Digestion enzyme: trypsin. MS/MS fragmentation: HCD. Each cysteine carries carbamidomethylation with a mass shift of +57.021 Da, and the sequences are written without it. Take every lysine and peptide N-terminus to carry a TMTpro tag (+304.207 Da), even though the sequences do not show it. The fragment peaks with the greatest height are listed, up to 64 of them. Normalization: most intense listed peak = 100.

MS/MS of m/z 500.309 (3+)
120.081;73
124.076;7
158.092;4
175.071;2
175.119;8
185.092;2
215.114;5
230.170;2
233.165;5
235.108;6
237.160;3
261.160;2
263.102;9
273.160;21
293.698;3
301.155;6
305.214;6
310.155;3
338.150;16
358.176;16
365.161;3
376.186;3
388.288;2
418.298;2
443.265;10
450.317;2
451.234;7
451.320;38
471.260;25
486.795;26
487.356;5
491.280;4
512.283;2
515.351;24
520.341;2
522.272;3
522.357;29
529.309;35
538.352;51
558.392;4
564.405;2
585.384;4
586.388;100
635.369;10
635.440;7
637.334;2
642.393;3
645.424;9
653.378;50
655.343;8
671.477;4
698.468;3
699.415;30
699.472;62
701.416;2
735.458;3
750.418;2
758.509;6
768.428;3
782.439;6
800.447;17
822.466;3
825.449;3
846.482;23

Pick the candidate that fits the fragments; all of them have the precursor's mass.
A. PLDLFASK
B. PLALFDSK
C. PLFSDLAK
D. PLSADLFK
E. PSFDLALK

Answer: B
The b and y ions that match come to 3 for A, 7 for B, 4 for C, 2 for D and 3 for E.

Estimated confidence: confident
Peak assignments: 451.320 [y(1)], 538.352 [y(2)], 653.378 [y(3)], 800.447 [y(4)], 515.351 [b(2)], 586.388 [b(3)], 699.472 [b(4)], 520.341 [y(2)-H2O], 635.369 [y(3)-H2O], 782.439 [y(4)-H2O], 487.356 [a(2)], 558.392 [a(3)], 671.477 [a(4)], 233.165 [int(LF-CO)], 235.108 [int(FD-CO)], 261.160 [int(LF)], 263.102 [int(FD)], 376.186 [int(LFD)], 120.081 [imm. F], 305.214 [whole tag]